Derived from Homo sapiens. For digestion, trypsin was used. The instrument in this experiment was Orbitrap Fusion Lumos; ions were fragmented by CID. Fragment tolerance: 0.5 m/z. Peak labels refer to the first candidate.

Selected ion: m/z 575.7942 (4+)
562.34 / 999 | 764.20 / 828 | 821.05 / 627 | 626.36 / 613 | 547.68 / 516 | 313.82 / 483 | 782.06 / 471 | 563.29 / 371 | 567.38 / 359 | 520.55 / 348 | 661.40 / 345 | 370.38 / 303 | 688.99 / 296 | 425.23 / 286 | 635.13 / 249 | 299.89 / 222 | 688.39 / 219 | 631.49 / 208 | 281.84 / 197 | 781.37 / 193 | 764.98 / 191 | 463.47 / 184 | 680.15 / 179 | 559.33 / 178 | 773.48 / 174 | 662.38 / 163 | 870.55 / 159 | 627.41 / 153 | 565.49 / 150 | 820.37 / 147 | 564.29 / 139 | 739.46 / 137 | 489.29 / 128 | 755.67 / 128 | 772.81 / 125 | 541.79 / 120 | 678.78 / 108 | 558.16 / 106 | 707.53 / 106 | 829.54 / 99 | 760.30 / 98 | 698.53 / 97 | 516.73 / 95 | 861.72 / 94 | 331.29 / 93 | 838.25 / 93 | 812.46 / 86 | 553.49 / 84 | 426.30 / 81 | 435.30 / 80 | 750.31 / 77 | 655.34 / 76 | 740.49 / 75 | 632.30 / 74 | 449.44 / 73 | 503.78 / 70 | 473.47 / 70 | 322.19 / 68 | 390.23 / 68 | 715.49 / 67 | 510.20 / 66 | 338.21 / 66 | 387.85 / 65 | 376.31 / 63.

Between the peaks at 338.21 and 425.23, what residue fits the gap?
Gap 87.02: serine (S), residue mass 87.03.

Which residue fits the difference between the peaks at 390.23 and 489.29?
Observed difference: 99.06. Matching residue: valine (V). Residue mass: 99.07.

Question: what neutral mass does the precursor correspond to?
Mass (neutral) 2299.148 Da, computed as (m/z − 1.00728) × 4.

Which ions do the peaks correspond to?
y2 +YR 338.21
y3 +S 425.23
y4 +H 562.34
y4++ 281.84
y5 +V 661.40
y8++ +GNL 473.47
y9++ +S 516.73
y11++ +TQ 631.49
y12++ +N 688.39
y13++ +W 781.37
y14++ +I 838.25
b1 +[TMT6plex]-C[Carbamidomethyl] 390.23
b2 +V 489.29
b3 +H 626.36
b3++ 313.82
b4 +I 739.46
b4++ 370.38
b5++ +W 463.47
b6++ +N 520.55
b8++ +TQ 635.13
b11++ +SGN 764.20
b12++ +L 820.37
y3 isotope 426.30
y4 isotope 563.29
b3 isotope 627.41
y5 isotope 662.38
b4 isotope 740.49

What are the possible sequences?
1) [TMT6plex]-C[Carbamidomethyl]VHIWNTQSGNLVHSYR - very strong

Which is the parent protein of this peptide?
F-box-like/WD repeat-containing protein TBL1X (TBL1X, O60907), residues 528 to 544.

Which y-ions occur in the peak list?
y2, y3, y4, y5, y8, y9, y11, y12, y13 and y14.